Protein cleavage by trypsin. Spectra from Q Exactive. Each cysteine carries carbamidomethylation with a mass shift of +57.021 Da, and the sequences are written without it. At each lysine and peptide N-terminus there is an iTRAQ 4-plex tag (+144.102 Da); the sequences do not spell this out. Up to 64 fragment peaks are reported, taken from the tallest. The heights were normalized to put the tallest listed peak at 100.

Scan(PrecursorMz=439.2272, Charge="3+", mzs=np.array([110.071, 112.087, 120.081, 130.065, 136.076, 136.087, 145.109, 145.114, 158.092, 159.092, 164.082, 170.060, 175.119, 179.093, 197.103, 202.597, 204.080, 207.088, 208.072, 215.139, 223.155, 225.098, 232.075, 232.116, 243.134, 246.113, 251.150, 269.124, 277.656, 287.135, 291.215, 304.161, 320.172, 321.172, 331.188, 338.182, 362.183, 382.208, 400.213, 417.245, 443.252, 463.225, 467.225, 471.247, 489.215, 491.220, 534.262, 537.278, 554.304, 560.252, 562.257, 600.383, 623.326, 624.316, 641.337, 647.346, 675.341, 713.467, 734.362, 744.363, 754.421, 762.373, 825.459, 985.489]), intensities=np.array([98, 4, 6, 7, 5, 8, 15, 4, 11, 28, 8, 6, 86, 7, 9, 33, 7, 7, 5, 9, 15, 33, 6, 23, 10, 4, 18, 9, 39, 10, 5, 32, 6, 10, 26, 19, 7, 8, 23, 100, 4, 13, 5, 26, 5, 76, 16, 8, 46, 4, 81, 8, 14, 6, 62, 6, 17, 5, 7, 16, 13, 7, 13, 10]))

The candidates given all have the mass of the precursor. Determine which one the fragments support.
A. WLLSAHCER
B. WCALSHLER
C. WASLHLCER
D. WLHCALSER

B fits best. Matched ions (b and y): 4 for A, 15 for B, 4 for C and 4 for D.

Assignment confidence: 99%
Fragment ions: 110.07 immonium H, 112.09 immonium R-17, 145.11 cleaved tag, 158.09 y1-17, 159.09 immonium W, 175.12 y1, 197.10 int. SH-28, 204.08 int. CA-28, 207.09 int. SH-18, 215.14 int. LE-28, 223.16 int. HL-28, 225.10 int. SH, 232.08 int. CA, 243.13 int. LE, 251.15 int. HL, 277.66 y4^2+, 287.14 y2-17, 304.16 y2, 320.17 int. LSH-18, 321.17 y5^2+, 331.19 b1, 338.18 int. LSH, 417.25 y3, 463.23 a2, 467.23 int. SHLE, 491.22 b2, 534.26 a3, 537.28 y4-17, 554.30 y4, 562.26 b3, 623.33 y5-18, 624.32 y5-17, 641.34 y5, 647.35 a4, 675.34 b4, 744.36 b5-18, 754.42 y6, 762.37 b5, 825.46 y7, 985.49 y8